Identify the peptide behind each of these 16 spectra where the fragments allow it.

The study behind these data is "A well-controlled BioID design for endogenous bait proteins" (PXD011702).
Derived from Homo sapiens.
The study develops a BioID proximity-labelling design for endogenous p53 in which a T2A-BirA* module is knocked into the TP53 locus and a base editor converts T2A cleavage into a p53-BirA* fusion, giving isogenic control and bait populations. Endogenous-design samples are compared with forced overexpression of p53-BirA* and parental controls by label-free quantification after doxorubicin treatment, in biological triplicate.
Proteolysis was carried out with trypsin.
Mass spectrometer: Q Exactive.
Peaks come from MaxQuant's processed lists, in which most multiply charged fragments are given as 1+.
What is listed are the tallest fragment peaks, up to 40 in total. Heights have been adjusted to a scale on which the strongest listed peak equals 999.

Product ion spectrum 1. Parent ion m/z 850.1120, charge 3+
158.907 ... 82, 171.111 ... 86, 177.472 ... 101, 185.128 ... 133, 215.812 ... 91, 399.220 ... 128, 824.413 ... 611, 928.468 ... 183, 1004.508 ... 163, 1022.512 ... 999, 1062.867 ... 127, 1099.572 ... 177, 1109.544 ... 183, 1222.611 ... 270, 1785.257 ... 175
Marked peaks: 824.41 is y7, 1022.51 is y9, 1109.54 is y10, 185.13 is b2, 1004.51 is y9-H2O, 171.11 is internal LG, 399.22 is internal ELGV
Candidate: ALEQMLLELGVELSPTPTEELVH
Est. probability: 90%
Other possibilities: n/a

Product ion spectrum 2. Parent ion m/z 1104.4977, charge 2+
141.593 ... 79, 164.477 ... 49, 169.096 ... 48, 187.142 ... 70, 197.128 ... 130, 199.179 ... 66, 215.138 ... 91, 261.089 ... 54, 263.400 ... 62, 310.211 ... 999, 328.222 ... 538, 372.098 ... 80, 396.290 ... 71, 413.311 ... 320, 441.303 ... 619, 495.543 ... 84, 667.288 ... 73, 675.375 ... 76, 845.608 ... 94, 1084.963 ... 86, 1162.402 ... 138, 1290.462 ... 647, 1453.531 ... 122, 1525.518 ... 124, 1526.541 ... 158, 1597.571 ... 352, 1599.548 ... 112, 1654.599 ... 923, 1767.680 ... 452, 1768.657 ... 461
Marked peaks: 1162.40 is y8, 1290.46 is y10, 1453.53 is y11, 1597.57 is y13, 1654.60 is y14, 1767.68 is y15, 215.14 is b2, 328.22 is b3, 441.30 is b4, 197.13 is b2-H2O, 310.21 is b3-H2O, 187.14 is a2, 413.31 is a4
Candidate: ITLIIGGSYGAGNYGMC[Glutathione]GR
Est. probability: 35%
Other possibilities: n/a

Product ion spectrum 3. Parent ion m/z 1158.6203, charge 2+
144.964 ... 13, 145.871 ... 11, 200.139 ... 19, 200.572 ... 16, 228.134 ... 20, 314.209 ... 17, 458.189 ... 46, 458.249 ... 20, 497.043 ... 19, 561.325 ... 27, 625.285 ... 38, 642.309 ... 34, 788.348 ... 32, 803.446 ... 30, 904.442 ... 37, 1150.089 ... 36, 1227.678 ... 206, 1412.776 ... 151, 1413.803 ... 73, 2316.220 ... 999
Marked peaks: 561.33 is y5, 803.45 is y7, 1227.68 is y11, 1412.78 is y13, 228.13 is b2, 458.19 is b4, 642.31 is b6, 904.44 is b8, 314.21 is y3-NH3, 625.29 is b6-NH3, 788.35 is b7-NH3, 200.14 is a2, 1150.09 is prec-NH3++, 2316.22 is prec
Candidate: NLDDIAYVGKPLVDIETEALK
Est. probability: 90%
Other possibilities: n/a

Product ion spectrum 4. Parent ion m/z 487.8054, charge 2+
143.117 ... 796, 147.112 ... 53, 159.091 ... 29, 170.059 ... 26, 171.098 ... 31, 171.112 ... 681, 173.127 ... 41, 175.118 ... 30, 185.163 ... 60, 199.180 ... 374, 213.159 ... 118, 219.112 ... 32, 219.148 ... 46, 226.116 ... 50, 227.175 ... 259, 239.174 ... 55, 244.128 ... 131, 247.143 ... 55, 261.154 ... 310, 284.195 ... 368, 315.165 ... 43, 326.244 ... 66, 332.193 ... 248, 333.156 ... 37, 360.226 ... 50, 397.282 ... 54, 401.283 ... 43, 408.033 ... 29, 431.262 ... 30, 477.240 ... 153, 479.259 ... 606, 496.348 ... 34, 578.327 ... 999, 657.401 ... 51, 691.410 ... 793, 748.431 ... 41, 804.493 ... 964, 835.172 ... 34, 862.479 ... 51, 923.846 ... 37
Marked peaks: 147.11 is y1, 261.15 is y2, 332.19 is y3, 479.26 is y4, 578.33 is y5, 691.41 is y6, 804.49 is y7, 171.11 is b2, 284.20 is b3, 397.28 is b4, 496.35 is b5, 244.13 is y2-NH3, 315.17 is y3-NH3, 143.12 is a2, 185.16 is internal VL-CO, 199.18 is internal LL-CO, 213.16 is internal VL, 219.11 is internal FA, 219.15 is internal VF-CO, 227.18 is internal LL, 247.14 is internal VF, 326.24 is internal VLL, 333.16 is internal FAN, 360.23 is internal LVF, 431.26 is internal LVFA
Candidate: AVLLVFANK
Est. probability: 99%
Other possibilities: n/a

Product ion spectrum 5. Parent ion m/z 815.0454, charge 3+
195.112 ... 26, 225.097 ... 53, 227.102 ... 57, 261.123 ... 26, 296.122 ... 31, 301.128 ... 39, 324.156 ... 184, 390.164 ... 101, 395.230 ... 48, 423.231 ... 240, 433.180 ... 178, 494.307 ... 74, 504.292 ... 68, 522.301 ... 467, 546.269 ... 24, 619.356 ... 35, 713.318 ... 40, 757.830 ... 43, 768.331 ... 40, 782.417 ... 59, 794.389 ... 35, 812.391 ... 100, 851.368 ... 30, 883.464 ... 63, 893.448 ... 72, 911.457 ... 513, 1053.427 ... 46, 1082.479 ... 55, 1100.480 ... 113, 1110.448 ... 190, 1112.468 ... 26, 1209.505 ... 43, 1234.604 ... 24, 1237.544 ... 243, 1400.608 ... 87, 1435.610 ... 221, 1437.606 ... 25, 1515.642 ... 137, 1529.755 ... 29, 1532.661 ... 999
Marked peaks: none made
Candidate: unknown

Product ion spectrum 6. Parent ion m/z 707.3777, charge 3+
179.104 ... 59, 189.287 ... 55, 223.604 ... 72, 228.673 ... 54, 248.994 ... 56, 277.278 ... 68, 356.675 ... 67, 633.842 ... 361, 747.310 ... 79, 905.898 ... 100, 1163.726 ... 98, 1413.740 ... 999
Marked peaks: none made
Candidate: unknown

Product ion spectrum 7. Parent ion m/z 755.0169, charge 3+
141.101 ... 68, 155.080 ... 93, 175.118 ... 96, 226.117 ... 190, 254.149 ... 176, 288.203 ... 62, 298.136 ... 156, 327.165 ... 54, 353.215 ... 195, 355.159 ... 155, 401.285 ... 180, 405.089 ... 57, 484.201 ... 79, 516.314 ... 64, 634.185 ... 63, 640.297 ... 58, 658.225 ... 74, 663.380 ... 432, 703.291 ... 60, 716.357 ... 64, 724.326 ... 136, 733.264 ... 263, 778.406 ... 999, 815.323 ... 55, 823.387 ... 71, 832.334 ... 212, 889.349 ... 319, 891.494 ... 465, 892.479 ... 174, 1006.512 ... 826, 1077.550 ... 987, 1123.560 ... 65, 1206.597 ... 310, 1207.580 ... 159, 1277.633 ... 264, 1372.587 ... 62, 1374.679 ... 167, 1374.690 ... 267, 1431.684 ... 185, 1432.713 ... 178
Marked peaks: 175.12 is y1, 288.20 is y2, 401.29 is y3, 516.31 is y4, 663.38 is y5, 778.41 is y6, 891.49 is y7, 1006.51 is y8, 1077.55 is y9, 1206.60 is y10, 1277.63 is y11, 1374.69 is y12, 1431.68 is y13, 716.36 is y13++, 892.48 is y17++, 634.19 is b4, 733.26 is b5, 832.33 is b6, 889.35 is b7, 155.08 is internal PG, 226.12 is internal APG, 254.15 is internal PGV, 298.14 is internal PAE, 353.22 is internal PGVV, 355.16 is internal GPAE, 484.20 is internal PAEAD
Candidate: C[+305.0682]APGVVGPAEADIDFDIIR
Est. probability: 35%
Other possibilities: n/a

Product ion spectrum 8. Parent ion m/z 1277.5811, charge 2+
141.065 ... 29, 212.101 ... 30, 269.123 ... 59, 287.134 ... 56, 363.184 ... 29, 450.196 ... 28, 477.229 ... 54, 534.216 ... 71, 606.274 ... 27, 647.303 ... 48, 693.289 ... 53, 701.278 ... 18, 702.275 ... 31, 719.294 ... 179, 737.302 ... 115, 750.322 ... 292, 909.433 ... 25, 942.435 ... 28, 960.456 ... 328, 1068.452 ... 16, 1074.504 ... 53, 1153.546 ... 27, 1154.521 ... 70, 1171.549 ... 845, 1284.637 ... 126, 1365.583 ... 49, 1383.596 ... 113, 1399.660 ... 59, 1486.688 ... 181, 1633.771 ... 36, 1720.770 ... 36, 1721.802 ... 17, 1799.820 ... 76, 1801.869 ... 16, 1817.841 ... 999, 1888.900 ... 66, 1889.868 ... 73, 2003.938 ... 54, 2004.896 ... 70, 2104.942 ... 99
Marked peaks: 1817.84 is y18, 909.43 is y18++, 2003.94 is y20, 2104.94 is y21, 450.20 is b4, 737.30 is b7, 1153.55 is y11-NH3, 1799.82 is y18-H2O, 534.22 is b5-NH3, 719.29 is b7-H2O, 269.12 is internal GQT-H2O, 287.13 is internal GQT
Candidate: TYGQTGEATGHGHSGHGQSTQRGSR
Est. probability: 60%
Other possibilities: n/a

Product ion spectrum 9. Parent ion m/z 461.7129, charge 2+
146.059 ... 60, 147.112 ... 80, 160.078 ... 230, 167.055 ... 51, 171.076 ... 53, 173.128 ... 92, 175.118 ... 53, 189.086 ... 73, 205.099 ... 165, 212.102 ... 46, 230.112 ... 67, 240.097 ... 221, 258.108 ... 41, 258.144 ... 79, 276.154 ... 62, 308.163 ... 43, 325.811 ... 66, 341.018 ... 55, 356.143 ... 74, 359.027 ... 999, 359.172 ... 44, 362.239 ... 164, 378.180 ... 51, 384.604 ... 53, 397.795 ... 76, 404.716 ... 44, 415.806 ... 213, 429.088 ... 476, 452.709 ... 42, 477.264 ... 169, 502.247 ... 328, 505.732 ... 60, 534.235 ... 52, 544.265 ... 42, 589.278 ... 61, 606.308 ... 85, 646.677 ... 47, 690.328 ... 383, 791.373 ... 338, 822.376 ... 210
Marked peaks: 147.11 is y1, 276.15 is y2, 502.25 is y4, 589.28 is y5, 690.33 is y6, 791.37 is y7, 258.14 is y2-H2O, 205.10 is a2, 452.71 is prec-H2O++, 356.14 is internal PEE
Candidate: MTTSPEEK
Est. probability: 99%
Other possibilities: n/a

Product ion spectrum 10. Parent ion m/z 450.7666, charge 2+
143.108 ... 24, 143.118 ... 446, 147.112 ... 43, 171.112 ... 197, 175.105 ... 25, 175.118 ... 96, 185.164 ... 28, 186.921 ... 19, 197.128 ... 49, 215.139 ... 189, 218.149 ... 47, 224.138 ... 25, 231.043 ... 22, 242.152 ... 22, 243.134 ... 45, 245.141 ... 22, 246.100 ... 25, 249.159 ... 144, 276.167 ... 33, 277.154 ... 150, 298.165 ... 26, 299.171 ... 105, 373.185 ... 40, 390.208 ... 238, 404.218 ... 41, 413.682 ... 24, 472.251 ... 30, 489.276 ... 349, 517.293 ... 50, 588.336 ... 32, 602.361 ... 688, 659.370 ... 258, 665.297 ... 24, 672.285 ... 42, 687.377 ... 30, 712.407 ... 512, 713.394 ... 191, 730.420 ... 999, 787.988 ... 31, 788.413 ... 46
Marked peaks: 175.12 is y1, 276.17 is y2, 390.21 is y3, 489.28 is y4, 245.14 is y4++, 602.36 is y5, 730.42 is y6, 171.11 is b2, 299.17 is b3, 373.19 is y3-NH3, 472.25 is y4-NH3, 712.41 is y6-H2O, 713.39 is y6-NH3, 143.12 is a2
Candidate: AVQLVNTR
Est. probability: 99%
Other possibilities: n/a

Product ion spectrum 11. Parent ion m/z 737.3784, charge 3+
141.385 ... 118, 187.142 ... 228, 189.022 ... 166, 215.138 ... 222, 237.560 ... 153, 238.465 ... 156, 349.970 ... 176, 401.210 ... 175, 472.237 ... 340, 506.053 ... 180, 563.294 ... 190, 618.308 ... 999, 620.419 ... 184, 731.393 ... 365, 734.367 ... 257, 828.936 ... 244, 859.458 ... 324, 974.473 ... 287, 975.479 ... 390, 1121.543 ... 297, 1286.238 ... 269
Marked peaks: 618.31 is y5, 731.39 is y6, 859.46 is y7, 974.47 is y8, 1121.54 is y9, 215.14 is b2, 472.24 is b4, 734.37 is b6, 187.14 is a2
Candidate: TLQEVYIELFDQIDENLK
Est. probability: 90%
Other possibilities: n/a

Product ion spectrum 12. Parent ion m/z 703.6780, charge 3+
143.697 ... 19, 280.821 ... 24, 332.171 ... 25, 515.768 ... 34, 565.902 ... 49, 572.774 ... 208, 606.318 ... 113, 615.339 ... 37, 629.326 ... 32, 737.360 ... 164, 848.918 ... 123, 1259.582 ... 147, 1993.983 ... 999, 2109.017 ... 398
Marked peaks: 606.32 is y6, 737.36 is y7, 848.92 is y15++, 1993.98 is y18, 1259.58 is b11, 2109.02 is prec
Candidate: DPSLPLLELQDIMTSVSGR with a calcium ion in place of two protons (+37.947 Da) (unlocalised)
Est. probability: 40%
Other possibilities: n/a

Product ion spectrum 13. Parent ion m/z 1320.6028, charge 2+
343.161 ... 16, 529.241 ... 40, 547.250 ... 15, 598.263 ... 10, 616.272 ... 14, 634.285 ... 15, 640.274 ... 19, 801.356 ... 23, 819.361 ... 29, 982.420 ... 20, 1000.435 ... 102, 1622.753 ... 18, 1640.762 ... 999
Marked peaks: none made
Candidate: not identified

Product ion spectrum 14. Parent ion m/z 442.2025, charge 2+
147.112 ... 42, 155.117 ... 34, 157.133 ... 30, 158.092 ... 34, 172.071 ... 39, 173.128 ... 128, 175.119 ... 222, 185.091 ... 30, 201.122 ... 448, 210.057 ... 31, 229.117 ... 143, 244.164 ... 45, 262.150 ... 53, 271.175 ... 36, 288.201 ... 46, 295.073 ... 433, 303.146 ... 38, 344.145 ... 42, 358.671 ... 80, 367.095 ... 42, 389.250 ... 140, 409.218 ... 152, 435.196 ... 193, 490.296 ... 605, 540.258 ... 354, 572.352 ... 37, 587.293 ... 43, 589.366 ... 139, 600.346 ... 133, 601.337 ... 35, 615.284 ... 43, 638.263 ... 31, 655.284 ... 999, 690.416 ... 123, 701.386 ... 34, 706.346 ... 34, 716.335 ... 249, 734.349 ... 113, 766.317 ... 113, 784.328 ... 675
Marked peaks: 175.12 is y1, 262.15 is y2, 409.22 is y3, 540.26 is y4, 655.28 is y5, 784.33 is y6, 229.12 is b2, 344.15 is b3, 158.09 is y1-NH3, 638.26 is y5-NH3, 766.32 is y6-H2O, 201.12 is a2
Candidate: VEDMFSR
Est. probability: 99%
Other possibilities: n/a

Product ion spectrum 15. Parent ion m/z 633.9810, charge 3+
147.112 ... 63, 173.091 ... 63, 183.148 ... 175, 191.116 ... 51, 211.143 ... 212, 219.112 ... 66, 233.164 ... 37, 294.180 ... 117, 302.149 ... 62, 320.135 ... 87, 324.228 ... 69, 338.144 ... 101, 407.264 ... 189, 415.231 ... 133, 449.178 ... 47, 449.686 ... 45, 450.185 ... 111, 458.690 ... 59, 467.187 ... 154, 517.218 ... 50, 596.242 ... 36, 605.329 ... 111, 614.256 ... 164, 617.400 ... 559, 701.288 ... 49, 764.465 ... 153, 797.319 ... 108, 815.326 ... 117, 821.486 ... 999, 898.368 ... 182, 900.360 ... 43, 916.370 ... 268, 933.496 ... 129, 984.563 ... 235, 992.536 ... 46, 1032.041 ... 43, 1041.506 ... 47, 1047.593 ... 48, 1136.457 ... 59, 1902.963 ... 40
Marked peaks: 147.11 is y1, 294.18 is y2, 407.26 is y3, 617.40 is y5, 764.47 is y6, 821.49 is y7, 338.14 is b3, 467.19 is b4, 614.26 is b5, 701.29 is b6, 815.33 is b7, 916.37 is b8, 458.69 is b8++, 1136.46 is b10, 320.14 is b3-H2O, 449.18 is b4-H2O, 596.24 is b5-H2O, 797.32 is b7-H2O, 898.37 is b8-H2O, 449.69 is b8-H2O++, 173.09 is a2, 183.15 is internal PI-CO, 211.14 is internal PI, 302.15 is internal GFP, 324.23 is internal PII, 415.23 is internal GFPI
Candidate: EAHEFSNTYGFPIIFK
Est. probability: 99%
Other possibilities: n/a

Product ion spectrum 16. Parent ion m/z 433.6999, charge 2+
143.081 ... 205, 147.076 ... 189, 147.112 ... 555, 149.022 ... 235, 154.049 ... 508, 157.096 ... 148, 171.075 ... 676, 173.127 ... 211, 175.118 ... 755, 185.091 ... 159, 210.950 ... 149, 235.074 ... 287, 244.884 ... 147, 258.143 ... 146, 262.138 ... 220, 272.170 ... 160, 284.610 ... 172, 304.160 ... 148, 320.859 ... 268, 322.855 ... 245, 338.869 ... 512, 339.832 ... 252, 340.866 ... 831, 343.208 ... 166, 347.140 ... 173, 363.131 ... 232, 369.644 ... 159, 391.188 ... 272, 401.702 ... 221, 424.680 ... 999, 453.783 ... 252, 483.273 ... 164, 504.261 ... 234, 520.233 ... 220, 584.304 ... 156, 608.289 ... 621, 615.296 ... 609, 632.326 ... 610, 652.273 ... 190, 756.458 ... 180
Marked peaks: 147.11 is y1, 262.14 is y2, 391.19 is y3, 504.26 is y4, 632.33 is y5, 235.07 is b2, 363.13 is b3, 615.30 is y5-NH3, 171.08 is b2-CH4SO, 401.70 is prec-CH4SO++
Candidate: SM[Oxidation]QIEDK
Est. probability: 99%
Other possibilities: n/a